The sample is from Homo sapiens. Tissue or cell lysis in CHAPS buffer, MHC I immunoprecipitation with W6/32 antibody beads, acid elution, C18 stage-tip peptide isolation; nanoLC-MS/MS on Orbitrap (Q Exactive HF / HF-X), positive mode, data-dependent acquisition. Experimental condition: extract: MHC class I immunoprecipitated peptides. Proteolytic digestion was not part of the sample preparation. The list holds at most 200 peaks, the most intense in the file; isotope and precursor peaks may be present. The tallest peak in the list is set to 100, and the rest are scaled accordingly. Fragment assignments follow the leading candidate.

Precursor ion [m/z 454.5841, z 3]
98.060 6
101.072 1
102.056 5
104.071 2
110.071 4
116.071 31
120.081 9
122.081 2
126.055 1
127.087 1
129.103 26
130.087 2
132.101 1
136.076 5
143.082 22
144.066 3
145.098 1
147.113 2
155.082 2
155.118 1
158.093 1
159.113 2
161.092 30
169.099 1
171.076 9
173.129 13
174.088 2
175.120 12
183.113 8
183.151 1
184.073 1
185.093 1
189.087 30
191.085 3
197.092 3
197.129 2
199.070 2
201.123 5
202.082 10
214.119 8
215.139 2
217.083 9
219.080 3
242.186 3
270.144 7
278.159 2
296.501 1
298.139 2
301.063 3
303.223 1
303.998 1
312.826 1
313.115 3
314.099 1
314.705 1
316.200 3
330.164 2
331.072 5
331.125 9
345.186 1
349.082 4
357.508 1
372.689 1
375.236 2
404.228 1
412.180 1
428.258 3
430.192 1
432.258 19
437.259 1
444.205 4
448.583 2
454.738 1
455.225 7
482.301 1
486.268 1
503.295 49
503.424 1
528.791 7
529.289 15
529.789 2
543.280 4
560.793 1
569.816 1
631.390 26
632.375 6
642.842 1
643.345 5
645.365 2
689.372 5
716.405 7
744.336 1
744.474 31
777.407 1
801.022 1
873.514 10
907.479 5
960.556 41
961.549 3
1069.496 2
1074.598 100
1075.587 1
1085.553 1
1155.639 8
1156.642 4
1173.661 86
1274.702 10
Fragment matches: 175.120 (y_1 +R) | 375.236 (y_3 +SL) | 432.258 (y_4 +G) | 503.295 (y_5 +A) | 631.390 (y_6 +K) | 316.200 (y_6++) | 744.474 (y_7 +L) | 873.514 (y_8 +E) | 437.259 (y_8++) | 960.556 (y_9 +S) | 1074.598 (y_10 +N) | 1173.661 (y_11 +V) | 1274.702 (y_12 +T) | 189.087 (b_2 +ST) | 158.093 (y_1-NH3) | 486.268 (y_5-NH3) | 428.258 (y_8-H2O++) | 528.791 (y_10-H2O++) | 529.289 (y_10-NH3++) | 1155.639 (y_11-H2O) | 171.076 (b_2-H2O) | 270.144 (b_3-H2O) | 161.092 (a_2) | 448.583 (precursor-H2O+++) | 173.129 (TV-CO internal) | 174.088 (NS-CO internal) | 183.113 (TV-H2O internal) | 184.073 (NS-H2O internal) | 199.070 (SE-H2O internal) | 201.123 (TV internal) | 202.082 (NS internal) | 214.119 (VN internal) | 217.083 (SE internal) | 242.186 (LK internal) | 313.115 (NSE-H2O internal) | 330.164 (SEL internal) | 331.125 (NSE internal) | 430.192 (VNSE internal) | 102.056 (Imm-E) | 529.789 (y_10-NH3++ 13C) | 1156.642 (y_11-H2O 13C)
Call: STVNSELKAGSLR, 99%
PTMs: none | Intensity explained: 72% | Cleavages seen: 11 of 12 | Protein match: GATOR2 complex protein MIOS (MIOS, Q9NXC5) | Residues: 32-44 | Order not shown by the fragments: S11-L12